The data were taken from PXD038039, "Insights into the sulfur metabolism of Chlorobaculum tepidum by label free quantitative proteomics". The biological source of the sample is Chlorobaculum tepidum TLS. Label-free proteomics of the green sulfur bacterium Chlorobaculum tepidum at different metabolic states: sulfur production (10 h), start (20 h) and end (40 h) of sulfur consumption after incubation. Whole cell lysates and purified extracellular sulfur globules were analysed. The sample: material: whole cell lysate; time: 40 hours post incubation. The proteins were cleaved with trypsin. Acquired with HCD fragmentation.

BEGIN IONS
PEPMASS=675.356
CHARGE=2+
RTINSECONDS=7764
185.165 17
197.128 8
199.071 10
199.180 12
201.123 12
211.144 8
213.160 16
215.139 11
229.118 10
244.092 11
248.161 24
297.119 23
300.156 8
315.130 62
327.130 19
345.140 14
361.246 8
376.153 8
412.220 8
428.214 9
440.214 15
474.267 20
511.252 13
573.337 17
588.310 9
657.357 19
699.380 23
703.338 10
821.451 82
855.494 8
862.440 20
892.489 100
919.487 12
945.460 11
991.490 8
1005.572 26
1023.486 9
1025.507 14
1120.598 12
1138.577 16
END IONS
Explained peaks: 201.12 int(TV) | 229.12 int(DL) | 300.16 int(DLA) | 327.13 b4-H2O+ | 345.14 b4+ | 440.21 b5-H2O+ | 474.27 y4+ | 511.25 b6-H2O+ | 573.34 y5+ | 657.36 y6-NH3+ | 821.45 y7+ | 892.49 y8+ | 1005.57 y9+ | 1120.60 y10+
Top candidate: AGTDLAFTVALDR
Conf.: 99%
Elemental formula: C59H96N16O20
Monoisotopic mass: 1348.6987 Da
Explained intensity: 50%
Cleavages seen: 6 of 12
From protein: TPR domain protein (CT0764, Q8KEC5)
Precursor neutral mass: 1348.697 Da
Stretches of unproven order: A1-T3, F7-T8, A10-R13